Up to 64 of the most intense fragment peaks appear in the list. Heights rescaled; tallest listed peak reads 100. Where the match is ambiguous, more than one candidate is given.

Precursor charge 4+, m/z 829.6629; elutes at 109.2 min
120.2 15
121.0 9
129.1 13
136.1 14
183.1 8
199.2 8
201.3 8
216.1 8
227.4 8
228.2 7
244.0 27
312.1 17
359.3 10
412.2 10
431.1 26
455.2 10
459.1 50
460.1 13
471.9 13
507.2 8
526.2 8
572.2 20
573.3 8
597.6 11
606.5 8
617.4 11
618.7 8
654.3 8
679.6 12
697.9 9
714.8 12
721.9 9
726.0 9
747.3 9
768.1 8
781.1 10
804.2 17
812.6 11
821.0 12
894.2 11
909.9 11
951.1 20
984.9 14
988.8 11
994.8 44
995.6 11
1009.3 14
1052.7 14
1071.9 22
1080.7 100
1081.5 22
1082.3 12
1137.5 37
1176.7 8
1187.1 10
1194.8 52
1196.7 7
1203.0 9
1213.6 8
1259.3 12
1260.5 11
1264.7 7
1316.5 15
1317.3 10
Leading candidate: [Gln->pyro-Glu]-QEAFLLNEDLGDSLDSVEALLKKHEDFEK - almost certain
Formula: C147H227N35O52
Theoretical neutral mass: 3314.6194 Da
Mass error: +0.9 ppm
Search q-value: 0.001
Organism: Mus musculus
Observed mass: 3314.622 Da
Peak identities: 804.2 = y6; 679.6 = y11^2; 951.1 = y16^2; 994.8 = y17^2; 1080.7 = y19^2; 1137.5 = y20^2; 1194.8 = y21^2; 1259.3 = y22^2; 312.1 = b3; 459.1 = b4; 572.2 = b5; 1213.6 = b11; 129.1 = y1-H2O; 1196.7 = b11-NH3; 431.1 = a4; 120.2 = immonium F; 460.1 = b4 iso1; 573.3 = b5 iso1

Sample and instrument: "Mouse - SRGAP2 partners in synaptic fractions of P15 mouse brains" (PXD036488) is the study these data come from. Sampled organism(s): Mus musculus. Sample conditions: strain: Swiss; material: brain synaptic membrane fraction; time: postnatal day 15; extract: co-immunoprecipitation, on-bead tryptic digest. Peptides were produced with trypsin as the protease. Fragmentation: HCD; instrument: Orbitrap Fusion. MS2 resolution: low (0.5 m/z tolerance).